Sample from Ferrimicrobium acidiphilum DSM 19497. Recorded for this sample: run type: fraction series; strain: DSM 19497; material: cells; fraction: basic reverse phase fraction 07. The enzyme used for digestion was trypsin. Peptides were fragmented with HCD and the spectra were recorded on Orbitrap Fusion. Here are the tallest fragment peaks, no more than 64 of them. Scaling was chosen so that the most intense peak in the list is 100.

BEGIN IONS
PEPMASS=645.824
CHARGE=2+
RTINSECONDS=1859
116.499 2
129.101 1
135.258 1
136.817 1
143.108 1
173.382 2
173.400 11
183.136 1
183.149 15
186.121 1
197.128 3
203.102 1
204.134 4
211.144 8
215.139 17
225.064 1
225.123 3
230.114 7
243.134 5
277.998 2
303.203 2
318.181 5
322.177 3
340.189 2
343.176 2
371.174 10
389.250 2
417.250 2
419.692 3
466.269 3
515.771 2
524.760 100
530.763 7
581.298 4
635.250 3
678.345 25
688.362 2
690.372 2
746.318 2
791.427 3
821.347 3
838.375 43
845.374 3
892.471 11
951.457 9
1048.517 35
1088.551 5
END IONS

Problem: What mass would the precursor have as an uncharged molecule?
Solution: Neutral mass = 2 × (m/z − 1.00728) = 1289.633 Da.

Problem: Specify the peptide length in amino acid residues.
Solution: It has 11 residues.

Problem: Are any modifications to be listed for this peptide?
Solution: The answer is yes: carbamidomethylation on C5.

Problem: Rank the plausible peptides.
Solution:
- ELPIC[Carbamidomethyl]PDYVGK (99%)

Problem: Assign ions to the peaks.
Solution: 204.134 (y2), 303.203 (y3), 466.269 (y4), 581.298 (y5), 678.345 (y6), 838.375 (y7), 419.692 (y7++), 951.457 (y8), 1048.517 (y9), 524.760 (y9++), 243.134 (b2), 340.189 (b3), 129.101 (y1-H2O), 821.347 (y7-NH3), 225.123 (b2-H2O), 322.177 (b3-H2O), 215.139 (a2), 183.149 (internal LP-CO), 211.144 (internal LP), 371.174 (internal PIC[Carbamidomethyl]), 746.318 (internal PIC[Carbamidomethyl]PDY)

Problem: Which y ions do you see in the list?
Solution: y2, y3, y4, y5, y6, y7, y8 and y9.

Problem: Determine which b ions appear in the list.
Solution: b2 and b3.

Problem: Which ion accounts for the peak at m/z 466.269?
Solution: mz=466.269; ion=y4; description=the last 4 residues (YVGK), charge 1+